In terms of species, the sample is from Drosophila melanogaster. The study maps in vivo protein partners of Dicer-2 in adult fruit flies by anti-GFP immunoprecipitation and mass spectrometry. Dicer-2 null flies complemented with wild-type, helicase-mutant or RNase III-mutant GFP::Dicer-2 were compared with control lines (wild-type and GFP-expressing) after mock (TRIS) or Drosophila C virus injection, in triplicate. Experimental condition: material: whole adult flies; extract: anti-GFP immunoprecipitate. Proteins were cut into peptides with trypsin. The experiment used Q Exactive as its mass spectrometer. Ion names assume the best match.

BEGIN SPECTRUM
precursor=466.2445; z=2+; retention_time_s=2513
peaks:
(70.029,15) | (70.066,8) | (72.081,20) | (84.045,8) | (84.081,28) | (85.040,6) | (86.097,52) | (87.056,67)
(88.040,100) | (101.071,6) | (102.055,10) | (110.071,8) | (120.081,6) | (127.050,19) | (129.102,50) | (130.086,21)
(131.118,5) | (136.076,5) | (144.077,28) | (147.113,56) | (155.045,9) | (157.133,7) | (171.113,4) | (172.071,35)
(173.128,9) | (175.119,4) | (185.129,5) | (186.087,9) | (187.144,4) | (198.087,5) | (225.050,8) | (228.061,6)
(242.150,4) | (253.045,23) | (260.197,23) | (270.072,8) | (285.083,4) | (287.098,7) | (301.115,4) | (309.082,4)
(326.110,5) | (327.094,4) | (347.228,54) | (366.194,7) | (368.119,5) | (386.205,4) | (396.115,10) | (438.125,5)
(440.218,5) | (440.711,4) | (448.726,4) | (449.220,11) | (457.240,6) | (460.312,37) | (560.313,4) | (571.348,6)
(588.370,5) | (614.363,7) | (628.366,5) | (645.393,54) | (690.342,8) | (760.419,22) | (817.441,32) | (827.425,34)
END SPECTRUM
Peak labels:
147.113 y(1)
260.197 y(2)
347.228 y(3)
460.312 y(4)
588.370 y(5)
645.393 y(6)
760.419 y(7)
817.441 y(8)
172.071 b(2)
287.098 b(3)
129.102 y(1)-H2O
130.086 y(1)-NH3
571.348 y(5)-NH3
628.366 y(6)-NH3
155.045 b(2)-NH3
270.072 b(3)-NH3
326.110 b(4)-H2O
327.094 b(4)-NH3
87.056 a(1)
144.077 a(2)
457.240 precursor-H2O++
186.087 int(GQ)
242.150 int(QL)
301.115 int(DGQ)
386.205 int(GQLS)
84.045 immonium Q-NH3
84.081 immonium K-NH3
86.097 immonium L/I
88.040 immonium D
101.071 immonium Q
Proposed peptides:
#1 NGDGQLSLK 99%
Chemical formula: C38H66N12O15; Calculated mass: 930.4771 Da; Error: -2.8 ppm; Share of listed intensity explained: 72%; Cleavages seen: 8 of 8; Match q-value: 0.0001; Protein: Sarcoplasmic calcium-binding protein, isoform C (CBP, M9PHB8); Position in protein: 260-268; Protein's organism: Drosophila melanogaster; Observed mass: 930.474 Da